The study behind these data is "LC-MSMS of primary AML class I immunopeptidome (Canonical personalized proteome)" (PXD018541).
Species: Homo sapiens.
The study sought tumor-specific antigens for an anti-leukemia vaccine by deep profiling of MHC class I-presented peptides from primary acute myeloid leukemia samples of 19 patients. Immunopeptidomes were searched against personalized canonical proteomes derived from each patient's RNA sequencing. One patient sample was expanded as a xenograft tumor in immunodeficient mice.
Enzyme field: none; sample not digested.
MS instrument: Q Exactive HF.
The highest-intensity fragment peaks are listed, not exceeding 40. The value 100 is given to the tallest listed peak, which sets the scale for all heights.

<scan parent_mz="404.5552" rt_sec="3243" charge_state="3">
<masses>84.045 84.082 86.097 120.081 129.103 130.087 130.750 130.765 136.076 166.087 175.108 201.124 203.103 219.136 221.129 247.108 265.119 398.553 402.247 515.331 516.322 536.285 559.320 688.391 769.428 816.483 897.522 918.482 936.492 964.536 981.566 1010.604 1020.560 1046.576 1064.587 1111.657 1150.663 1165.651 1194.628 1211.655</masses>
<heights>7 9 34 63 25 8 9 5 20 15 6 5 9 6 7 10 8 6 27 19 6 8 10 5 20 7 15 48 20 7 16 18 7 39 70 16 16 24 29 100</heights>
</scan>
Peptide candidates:
  TEFRRIDKF | 0.85
Elemental formula: C55H86N16O15 | Error: -1.7 ppm | Backbone bonds with an ion: 3 of 8 | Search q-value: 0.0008 | Observed mass: 1210.644 Da | Stretches of unproven order: T1-E2, F3-D7
Annotated peaks:
ion	m/z
p	1211.655
imm(F)	120.081
b7	918.482
b8	1046.576
imm(L/I)	86.097
y7	981.566
y1	166.087
imm(K-NH3)	84.082
a2	203.103
imm(E-H2O)	84.045
y7-NH3	964.536
y6-H2O	816.483
p-H2O^3	398.553